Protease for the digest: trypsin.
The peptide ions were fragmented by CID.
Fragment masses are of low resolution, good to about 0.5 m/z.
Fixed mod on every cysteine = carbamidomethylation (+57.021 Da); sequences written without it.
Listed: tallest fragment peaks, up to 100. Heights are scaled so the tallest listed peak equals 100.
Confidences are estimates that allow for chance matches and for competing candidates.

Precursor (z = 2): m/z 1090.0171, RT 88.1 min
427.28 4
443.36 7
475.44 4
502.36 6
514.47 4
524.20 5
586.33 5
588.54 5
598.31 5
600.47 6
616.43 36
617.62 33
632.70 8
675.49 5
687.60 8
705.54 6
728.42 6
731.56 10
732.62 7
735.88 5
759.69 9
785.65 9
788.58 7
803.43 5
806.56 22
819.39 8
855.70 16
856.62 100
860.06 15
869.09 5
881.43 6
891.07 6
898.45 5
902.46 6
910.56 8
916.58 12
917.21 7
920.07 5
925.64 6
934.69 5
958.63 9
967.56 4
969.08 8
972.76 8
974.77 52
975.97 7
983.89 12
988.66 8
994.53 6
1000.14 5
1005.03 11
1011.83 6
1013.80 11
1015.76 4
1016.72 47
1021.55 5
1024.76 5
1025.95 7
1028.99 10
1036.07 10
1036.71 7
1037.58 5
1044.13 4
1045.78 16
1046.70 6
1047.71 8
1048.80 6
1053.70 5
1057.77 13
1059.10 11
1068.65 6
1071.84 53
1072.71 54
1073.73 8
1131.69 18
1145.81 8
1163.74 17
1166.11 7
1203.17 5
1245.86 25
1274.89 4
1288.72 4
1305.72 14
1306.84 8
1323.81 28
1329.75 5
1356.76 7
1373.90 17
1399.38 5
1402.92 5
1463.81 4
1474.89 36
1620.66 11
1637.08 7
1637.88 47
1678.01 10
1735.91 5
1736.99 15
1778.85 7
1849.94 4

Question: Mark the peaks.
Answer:
mz,ion
856.62,y7
1016.72,y8
1637.88,y13
1474.89,y12
1323.81,b11
1245.86,y10
806.56,b7
1131.69,y9
1163.74,b10
1373.90,y11
860.06,y14-H2O^2
1736.99,y14
1305.72,b11-H2O
916.58,b8-H2O or y15-H2O^2
1678.01,b14
759.69,y6
1145.81,b10-H2O
687.60,b6-H2O
1356.76,y11-NH3
1778.85,b15
788.58,b7-H2O
443.36,b4
705.54,b6
925.64,y15^2
502.36,y4
934.69,b8
1402.92,b12-H2O
869.09,y14^2
514.47,a5

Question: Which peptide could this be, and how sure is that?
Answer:
* SEIIVYTQNDCPPCTFVK(+8) (99%)

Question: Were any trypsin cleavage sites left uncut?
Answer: Count: 0.

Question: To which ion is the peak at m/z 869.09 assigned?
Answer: m/z 869.09 is labelled y14^2, which refers to the last 14 residues (VYTQNDCPPCTFVK), charge 2+.

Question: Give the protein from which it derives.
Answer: Redoxin faimily protein NrdH (nrdH, A0A0H3KC34), residues 2 to 19.